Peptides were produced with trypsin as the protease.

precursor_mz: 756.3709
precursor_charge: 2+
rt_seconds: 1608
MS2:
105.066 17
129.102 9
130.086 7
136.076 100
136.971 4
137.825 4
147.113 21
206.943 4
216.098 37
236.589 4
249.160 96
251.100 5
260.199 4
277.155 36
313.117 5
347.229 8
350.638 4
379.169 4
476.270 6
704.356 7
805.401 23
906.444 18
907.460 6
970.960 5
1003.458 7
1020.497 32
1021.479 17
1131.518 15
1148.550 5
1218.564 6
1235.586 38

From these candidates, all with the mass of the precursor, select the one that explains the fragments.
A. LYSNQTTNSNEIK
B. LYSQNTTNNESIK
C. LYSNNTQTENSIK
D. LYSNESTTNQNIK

The answer is B. The number of matched b and y ions is 8 for A, 11 for B, 6 for C and 5 for D.

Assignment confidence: 99%
What each peak is: 129.102 is y1-H2O | 130.086 is y1-NH3 | 136.076 is imm. Y | 147.113 is y1 | 216.098 is internal-SQ | 249.160 is a2 | 251.100 is internal-YS | 260.199 is y2 | 277.155 is b2 | 347.229 is y3 | 476.270 is y4 | 704.356 is y6 | 805.401 is y7 | 906.444 is y8 | 1003.458 is y9-NH3 | 1020.497 is y9 | 1131.518 is y10-NH3 | 1148.550 is y10 | 1218.564 is y11-NH3 | 1235.586 is y11